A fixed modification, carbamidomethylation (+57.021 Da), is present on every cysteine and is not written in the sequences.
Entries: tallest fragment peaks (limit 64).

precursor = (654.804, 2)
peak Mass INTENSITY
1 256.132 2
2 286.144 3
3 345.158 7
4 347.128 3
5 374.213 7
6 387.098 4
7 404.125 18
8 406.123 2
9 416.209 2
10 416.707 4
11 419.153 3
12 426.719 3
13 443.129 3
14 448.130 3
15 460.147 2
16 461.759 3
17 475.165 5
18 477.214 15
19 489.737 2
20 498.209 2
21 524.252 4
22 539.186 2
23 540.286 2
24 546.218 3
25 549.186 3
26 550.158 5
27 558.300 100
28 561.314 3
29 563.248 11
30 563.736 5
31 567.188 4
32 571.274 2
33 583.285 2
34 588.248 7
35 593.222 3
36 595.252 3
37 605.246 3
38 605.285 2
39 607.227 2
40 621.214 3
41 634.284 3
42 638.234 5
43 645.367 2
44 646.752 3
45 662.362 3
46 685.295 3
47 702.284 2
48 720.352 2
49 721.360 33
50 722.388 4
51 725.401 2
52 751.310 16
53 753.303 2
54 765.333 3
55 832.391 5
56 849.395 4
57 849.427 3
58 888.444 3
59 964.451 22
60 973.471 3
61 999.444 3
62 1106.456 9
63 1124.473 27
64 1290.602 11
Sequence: AICDQYPSAQR
Estimated confidence: confident
Next best: nothing close
Formula: C54H85N17O19S
Monoisotopic mass: 1307.5928 Da
Intensity explained: 61%
From protein: TonB-dependent receptor (CCNA_01021, A0A0H3C6A4)
Observed mass: 1307.593 Da
Order not shown by the fragments: A1-I2, P7-S8, A9-R11
What each peak is: 256.13 = internal PSA, 345.16 = b3, 374.21 = y3, 404.13 = internal CDQ, 416.21 = y7-H2O++, 416.71 = y7-NH3++, 540.29 = y5-H2O, 558.30 = y5, 567.19 = internal CDQY, 588.25 = b5, 721.36 = y6, 751.31 = b6, 832.39 = y7-NH3, 849.43 = y7, 964.45 = y8, 1106.46 = y9-H2O, 1124.47 = y9

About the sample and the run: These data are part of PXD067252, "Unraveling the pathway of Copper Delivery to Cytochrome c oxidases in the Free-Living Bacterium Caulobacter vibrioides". Sampled organism(s): Caulobacter vibrioides NA1000. For digestion, trypsin was used. Note that the instrument was timsTOF Pro.